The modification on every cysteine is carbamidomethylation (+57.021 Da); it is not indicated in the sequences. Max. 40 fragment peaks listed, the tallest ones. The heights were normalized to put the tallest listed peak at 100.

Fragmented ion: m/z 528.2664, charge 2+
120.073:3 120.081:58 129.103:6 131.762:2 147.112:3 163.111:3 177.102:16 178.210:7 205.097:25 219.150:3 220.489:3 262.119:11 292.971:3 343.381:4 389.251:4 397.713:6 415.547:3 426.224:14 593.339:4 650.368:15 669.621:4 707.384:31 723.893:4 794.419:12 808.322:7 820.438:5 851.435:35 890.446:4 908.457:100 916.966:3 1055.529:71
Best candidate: FGGSGGGFGGKK
Reliability: firm
Chemical formula: C47H70N14O14; Monoisotopic mass: 1054.5196 Da; Error: -1.3 ppm; Intensity explained: 89%; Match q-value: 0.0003; Neutral mass: 1054.518 Da; Order not fixed by the main ion series: G7-F8, G9-K11
Matched peaks: {"147.112": "y1", "389.251": "y4", "593.339": "y6", "650.368": "y7", "707.384": "y8", "794.419": "y9", "397.713": "y9²⁺", "851.435": "y10", "426.224": "y10²⁺", "908.457": "y11", "205.097": "b2", "262.119": "b3", "129.103": "y1-H2O", "890.446": "y11-H2O", "177.102": "a2", "1055.529": "prec", "120.081": "immonium F"}

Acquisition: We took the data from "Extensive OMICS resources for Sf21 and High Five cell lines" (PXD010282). The study's record names Spodoptera frugiperda and Trichoplusia ni. Experimental condition: strain: High Five; material: cells; extract: tryptic peptides, high pH reversed-phase prefractionated; method: MaxQuant Andromeda peak list, HCD FTMS. Digestion was done with trypsin. These are deconvoluted peaks, so an ion of higher charge, the precursor included, can appear at its 1+ m/z.